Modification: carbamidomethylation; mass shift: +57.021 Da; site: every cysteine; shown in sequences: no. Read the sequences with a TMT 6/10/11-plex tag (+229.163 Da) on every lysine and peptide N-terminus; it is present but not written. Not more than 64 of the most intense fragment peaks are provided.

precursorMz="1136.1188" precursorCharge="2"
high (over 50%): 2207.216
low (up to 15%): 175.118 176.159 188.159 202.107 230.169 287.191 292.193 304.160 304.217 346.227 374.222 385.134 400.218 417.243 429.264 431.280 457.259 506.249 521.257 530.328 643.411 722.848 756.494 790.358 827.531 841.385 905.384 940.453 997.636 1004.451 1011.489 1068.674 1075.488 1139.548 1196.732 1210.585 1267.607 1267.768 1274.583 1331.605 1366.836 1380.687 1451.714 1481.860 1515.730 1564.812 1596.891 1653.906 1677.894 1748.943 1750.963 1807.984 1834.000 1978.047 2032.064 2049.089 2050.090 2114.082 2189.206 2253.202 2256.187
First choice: GSM(+15.99)PGDDVAQAGLALLLLER
ID confidence: 99%
Lower-ranked matches: n/a
Explained intensity: 51%; Precursor neutral mass: 2270.223 Da
Annotated peaks: 175.118 = y1, 230.169 = whole tag, 287.191 = b1, 304.160 = y2, 346.227 = a2, 374.222 = b2, 385.134 = internal-PGDD, 400.218 = y3-NH3, 417.243 = y3, 457.259 = b3-CH4SO, 521.257 = b3, 530.328 = y4, 643.411 = y5, 756.494 = y6, 790.358 = b6, 827.531 = y7, 841.385 = b7-CH4SO, 905.384 = b7, 940.453 = b8-CH4SO, 997.636 = y9, 1004.451 = b8, 1011.489 = b9-CH4SO, 1068.674 = y10, 1075.488 = b9, 1139.548 = b10-CH4SO, 1196.732 = y11, 1210.585 = b11-CH4SO, 1267.607 = b12-CH4SO, 1267.768 = y12, 1274.583 = b11, 1331.605 = b12, 1366.836 = y13, 1380.687 = b13-CH4SO, 1481.860 = y14, 1515.730 = b14, 1564.812 = b15-CH4SO, 1596.891 = y15, 1653.906 = y16, 1677.894 = b16-CH4SO, 1750.963 = y17, 1834.000 = y18-CH4SO

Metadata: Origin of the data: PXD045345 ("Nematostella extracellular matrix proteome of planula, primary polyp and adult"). The analysed material came from Nematostella vectensis. Experimental condition: material: decellularized mesoglea (extracellular matrix). Digestion: trypsin. MS/MS acquired on Q Exactive.